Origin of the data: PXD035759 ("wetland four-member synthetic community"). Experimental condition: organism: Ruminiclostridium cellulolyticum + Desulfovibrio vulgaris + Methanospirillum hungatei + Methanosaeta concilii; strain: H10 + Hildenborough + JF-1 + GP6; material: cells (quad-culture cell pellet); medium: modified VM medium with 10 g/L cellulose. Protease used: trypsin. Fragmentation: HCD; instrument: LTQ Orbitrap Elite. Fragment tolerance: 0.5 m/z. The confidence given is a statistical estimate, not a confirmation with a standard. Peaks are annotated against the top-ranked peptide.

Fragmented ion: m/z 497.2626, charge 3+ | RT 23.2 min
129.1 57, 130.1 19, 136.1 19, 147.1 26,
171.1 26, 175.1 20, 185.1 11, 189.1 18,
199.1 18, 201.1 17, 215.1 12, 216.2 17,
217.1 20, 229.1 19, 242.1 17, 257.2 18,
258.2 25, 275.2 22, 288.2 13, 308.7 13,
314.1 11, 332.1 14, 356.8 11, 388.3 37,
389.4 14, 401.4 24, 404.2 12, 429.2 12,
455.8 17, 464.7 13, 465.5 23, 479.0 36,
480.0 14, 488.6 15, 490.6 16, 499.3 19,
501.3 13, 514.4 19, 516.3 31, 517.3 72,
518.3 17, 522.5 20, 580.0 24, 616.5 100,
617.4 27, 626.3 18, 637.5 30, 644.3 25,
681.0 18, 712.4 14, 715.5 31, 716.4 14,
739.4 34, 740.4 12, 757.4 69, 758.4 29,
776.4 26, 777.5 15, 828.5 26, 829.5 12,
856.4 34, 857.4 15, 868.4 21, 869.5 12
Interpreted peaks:
129.1: y1-H2O
147.1: y1
189.1: a2
199.1: b2-H2O
217.1: b2
257.2: y2-H2O
258.2: y2-NH3
275.2: y2
314.1: b3-H2O
332.1: b3
388.3: y3 or b7++
479.0: y8++
499.3: y4-H2O
516.3: b5-H2O
517.3: y4
518.3: y4 iso1
522.5: y9++
580.0: y10++
616.5: y5
617.4: y5 iso1
637.5: y11++
644.3: b6-H2O
681.0: y12++
715.5: y6
716.4: y6 iso1
757.4: b7-H2O
758.4: b7-H2O iso1
828.5: y7
829.5: y7 iso1
856.4: b8-H2O
857.4: b8-H2O iso1
Leading candidate: ESDDSKLVVEIQK
P(correct): 0.99
PTMs: none | Calculated mass: 1488.7672 Da | Mass error: -0.8 ppm | Bond coverage: 11 of 12 | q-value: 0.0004